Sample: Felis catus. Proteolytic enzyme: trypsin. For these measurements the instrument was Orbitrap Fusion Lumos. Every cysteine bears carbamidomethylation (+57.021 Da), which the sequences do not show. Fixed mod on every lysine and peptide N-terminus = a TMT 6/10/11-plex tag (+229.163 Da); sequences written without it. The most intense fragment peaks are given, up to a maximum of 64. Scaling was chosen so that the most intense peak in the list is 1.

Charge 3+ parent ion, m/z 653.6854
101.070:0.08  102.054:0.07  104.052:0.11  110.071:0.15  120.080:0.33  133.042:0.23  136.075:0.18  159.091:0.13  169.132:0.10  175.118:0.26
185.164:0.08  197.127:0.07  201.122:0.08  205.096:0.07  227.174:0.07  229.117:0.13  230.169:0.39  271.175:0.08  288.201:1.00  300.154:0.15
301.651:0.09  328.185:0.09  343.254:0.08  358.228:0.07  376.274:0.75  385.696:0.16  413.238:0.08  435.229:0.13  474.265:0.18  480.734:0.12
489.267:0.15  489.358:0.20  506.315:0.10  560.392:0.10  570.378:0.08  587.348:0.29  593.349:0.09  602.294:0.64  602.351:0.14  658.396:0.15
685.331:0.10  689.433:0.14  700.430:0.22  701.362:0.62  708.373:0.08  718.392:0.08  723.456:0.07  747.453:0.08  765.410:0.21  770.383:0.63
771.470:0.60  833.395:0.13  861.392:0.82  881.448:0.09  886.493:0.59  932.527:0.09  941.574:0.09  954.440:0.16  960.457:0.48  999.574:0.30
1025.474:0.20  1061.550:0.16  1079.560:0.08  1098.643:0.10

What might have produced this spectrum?
QEDVCVIDALLADIR - 99%

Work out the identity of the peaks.
175.118 -> y1; 288.201 -> y2; 474.265 -> y4; 587.348 -> y5; 700.430 -> y6; 771.470 -> y7; 886.493 -> y8; 999.574 -> y9; 1098.643 -> y10; 358.228 -> b1; 602.294 -> b3; 701.362 -> b4; 861.392 -> b5; 960.457 -> b6; 271.175 -> y2-17; 833.395 -> a5; 201.122 -> internal ID-28; 227.174 -> internal LL; 229.117 -> internal ID; 300.154 -> internal IDA; 328.185 -> internal VID; 413.238 -> internal IDAL; 101.070 -> imm. Q; 102.054 -> imm. E; 133.042 -> imm. C(cam); 230.169 -> cleaved tag